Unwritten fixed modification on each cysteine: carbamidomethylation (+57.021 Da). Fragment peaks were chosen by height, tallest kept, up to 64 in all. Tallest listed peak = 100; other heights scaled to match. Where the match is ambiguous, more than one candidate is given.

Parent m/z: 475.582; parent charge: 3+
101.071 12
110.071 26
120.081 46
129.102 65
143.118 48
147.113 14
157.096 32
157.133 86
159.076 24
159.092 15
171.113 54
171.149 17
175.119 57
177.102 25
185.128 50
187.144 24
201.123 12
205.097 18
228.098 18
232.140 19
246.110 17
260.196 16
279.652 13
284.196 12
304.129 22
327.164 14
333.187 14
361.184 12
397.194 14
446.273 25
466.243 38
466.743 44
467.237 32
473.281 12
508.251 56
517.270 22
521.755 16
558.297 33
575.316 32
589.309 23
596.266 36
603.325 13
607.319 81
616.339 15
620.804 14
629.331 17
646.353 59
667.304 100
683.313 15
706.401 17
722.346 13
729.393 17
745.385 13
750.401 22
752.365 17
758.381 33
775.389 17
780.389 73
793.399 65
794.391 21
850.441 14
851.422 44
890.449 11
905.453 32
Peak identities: y1 = 175.12 | y5 = 558.30 | y5²⁺ = 279.65 | y6 = 629.33 | y7 = 758.38 | y8 = 905.45 | y9²⁺ = 521.76 | y11²⁺ = 620.80 | b2 = 185.13 | a2 = 157.13 | int. APTG = 327.16 | int. PTHFEA = 683.31 | immonium Q = 101.07 | immonium H = 110.07 | immonium F = 120.08
First choice: LAPTHFEAPTGQR (almost certain, 99%)
Modifications: none
Molecular formula: C63H97N19O19
Monoisotopic mass: 1423.7208 Da
Bonds covered: 7 of 12
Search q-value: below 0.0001
Measured neutral mass: 1423.724 Da
Further peaks fit a co-eluting peptide: TGSVVFEGR (2+), giving b2 = 159.08 | y2 = 232.14 | b3 = 246.11 | y3 = 361.18 | y4 = 508.25 | y5 = 607.32 | y8 = 850.44

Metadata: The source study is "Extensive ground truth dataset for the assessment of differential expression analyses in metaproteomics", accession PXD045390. Digest: trypsin. Acquisition details: instrument Orbitrap Exploris 480, fragmentation HCD.